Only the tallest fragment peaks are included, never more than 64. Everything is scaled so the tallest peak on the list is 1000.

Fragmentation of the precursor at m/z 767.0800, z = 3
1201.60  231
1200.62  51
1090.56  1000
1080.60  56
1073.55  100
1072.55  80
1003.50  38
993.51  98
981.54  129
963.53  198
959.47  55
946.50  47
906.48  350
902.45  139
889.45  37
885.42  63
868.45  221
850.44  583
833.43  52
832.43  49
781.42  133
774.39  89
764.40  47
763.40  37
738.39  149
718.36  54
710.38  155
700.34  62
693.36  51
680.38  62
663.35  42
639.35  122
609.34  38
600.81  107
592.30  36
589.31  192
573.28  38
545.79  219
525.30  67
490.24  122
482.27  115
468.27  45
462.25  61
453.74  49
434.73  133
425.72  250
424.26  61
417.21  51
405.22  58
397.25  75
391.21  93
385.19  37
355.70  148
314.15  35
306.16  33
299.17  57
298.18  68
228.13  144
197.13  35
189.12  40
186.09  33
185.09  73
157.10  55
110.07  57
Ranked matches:
1) TPVVQNAASIVQPSPAHVGQQGL with an M+1 precursor, 0.90
PTMs: none
Monoisotopic mass: 2297.2128 Da
Cleavages seen: 14 of 22
Measured neutral mass: 2298.218 Da (M+1 peak)
Order taken from the database: T1-V3, P15-A16, H17-Q21, G22-L23
Peak annotations:
1201.60  231 y12-NH3
1200.62  51 y12-H2O
1090.56  1000 y11
1080.60  56 b11
1073.55  100 y11-NH3
1072.55  80 y11-H2O
1003.50  38 ?
993.51  98 y10
981.54  129 b10
963.53  198 b10-H2O
959.47  55 ?
946.50  47 ?
906.48  350 y9
902.45  139 ?
889.45  37 y9-NH3
885.42  63 ?
868.45  221 b9
850.44  583 b9-H2O
833.43  52 ?
832.43  49 ?
781.42  133 b8
774.39  89 ?
764.40  47 b8-NH3
763.40  37 b8-H2O
738.39  149 y7
718.36  54 ?
710.38  155 b7
700.34  62 ?
693.36  51 b7-NH3
680.38  62 ?
663.35  42 ?
639.35  122 b6
609.34  38 int PVVQNA
600.81  107 y12-H2O^2+
592.30  36 ?
589.31  192 int PSPAHV
573.28  38 ?
545.79  219 y11^2+
525.30  67 b5
490.24  122 int PSPAH
482.27  115 ?
468.27  45 ?
462.25  61 int PAHVG
453.74  49 y9^2+
434.73  133 ?
425.72  250 ?
424.26  61 int PVVQ
417.21  51 ?
405.22  58 int PAHV
397.25  75 b4
391.21  93 ?
385.19  37 int QNAA
355.70  148 ?
314.15  35 int QNA
306.16  33 int PAH
299.17  57 y3-H2O
298.18  68 b3
228.13  144 int VQ
197.13  35 int PV
189.12  40 y2
186.09  33 int NA
185.09  73 int PS
157.10  55 int VG
110.07  57 imm. H

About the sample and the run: The sample was prepared from Homo sapiens. Tandem mass spectra were obtained by HCD.